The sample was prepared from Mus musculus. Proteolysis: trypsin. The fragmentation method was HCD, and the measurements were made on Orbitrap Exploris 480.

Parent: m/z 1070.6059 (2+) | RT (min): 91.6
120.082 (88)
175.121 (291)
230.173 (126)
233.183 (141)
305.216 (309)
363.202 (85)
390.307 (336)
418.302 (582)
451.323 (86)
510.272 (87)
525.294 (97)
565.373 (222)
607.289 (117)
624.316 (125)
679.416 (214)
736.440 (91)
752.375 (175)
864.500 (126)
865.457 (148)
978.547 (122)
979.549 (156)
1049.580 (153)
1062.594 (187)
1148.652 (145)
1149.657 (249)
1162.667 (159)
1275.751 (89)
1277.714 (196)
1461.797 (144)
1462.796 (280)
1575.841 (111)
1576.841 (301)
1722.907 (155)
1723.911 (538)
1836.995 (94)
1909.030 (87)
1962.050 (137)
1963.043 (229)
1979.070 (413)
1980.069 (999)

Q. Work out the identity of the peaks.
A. 175.121 [y(1)], 363.202 [y(3)], 510.272 [y(4)], 624.316 [y(5)], 752.375 [y(6)], 865.457 [y(7)], 978.547 [y(8)], 1148.652 [y(10)], 1461.797 [y(13)], 1575.841 [y(14)], 1722.907 [y(15)], 418.302 [b(1)], 565.373 [b(2)], 679.416 [b(3)], 736.440 [b(4)], 864.500 [b(5)], 1049.580 [b(7)], 1162.667 [b(8)], 1275.751 [b(9)], 607.289 [y(5)-NH3], 390.307 [a(1)], 120.082 [immonium F], 305.216 [tag ion]

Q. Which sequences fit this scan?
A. [+304.2071]-LFNGQQGIIIQNFSTR
Confidence: 99%

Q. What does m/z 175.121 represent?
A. m/z 175.121 is assigned as y(1), that is, the last residue (R), charge 1+.

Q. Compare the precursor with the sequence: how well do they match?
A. The calculated value is m/z 1070.5953, and the resulting error is +9.9 ppm.

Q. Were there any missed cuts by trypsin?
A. Zero.